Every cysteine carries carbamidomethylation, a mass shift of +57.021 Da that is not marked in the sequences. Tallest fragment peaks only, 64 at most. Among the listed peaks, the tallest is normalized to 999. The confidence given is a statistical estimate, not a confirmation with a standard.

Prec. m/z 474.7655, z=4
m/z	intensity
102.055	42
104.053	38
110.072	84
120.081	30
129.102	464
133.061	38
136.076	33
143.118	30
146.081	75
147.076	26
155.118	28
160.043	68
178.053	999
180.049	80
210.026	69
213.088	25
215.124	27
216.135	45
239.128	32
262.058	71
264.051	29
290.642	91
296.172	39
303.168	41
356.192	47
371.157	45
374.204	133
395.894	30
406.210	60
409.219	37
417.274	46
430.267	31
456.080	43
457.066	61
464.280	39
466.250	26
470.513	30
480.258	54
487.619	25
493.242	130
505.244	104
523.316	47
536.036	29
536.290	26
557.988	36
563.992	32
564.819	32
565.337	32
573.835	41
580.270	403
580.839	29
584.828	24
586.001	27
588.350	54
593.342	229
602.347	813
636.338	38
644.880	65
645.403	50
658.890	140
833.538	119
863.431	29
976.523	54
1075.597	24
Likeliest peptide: KVLKQVHPDTGISSKAMG (0.90)
Formula: C82H142N24O25S
Calculated monoisotopic mass: 1895.0299 Da
Mass error: +1.6 ppm
Fragment matches: 104.053 is immonium M, 110.072 is immonium H, 213.088 is internal PD, 216.135 is internal SK, 290.642 is y6 2+, 303.168 is internal SSK, 371.157 is internal PDTG, 374.204 is internal SSKA, 406.210 is y4, 417.274 is b7 2+, 470.513 is parent-NH3 4+, 493.242 is y5, 523.316 is b9 2+, 563.992 is b16 3+, 564.819 is b10-H2O 2+, 573.835 is b10 2+, 580.270 is y6, 593.342 is b11-H2O 2+, 602.347 is b11 2+, 658.890 is b12 2+, 833.538 is b7

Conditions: The sample under study is from Homo sapiens. Conditions of this sample: genotype: wild type. Measurement was carried out with no protease digestion. The measurements were made on Orbitrap Exploris 480.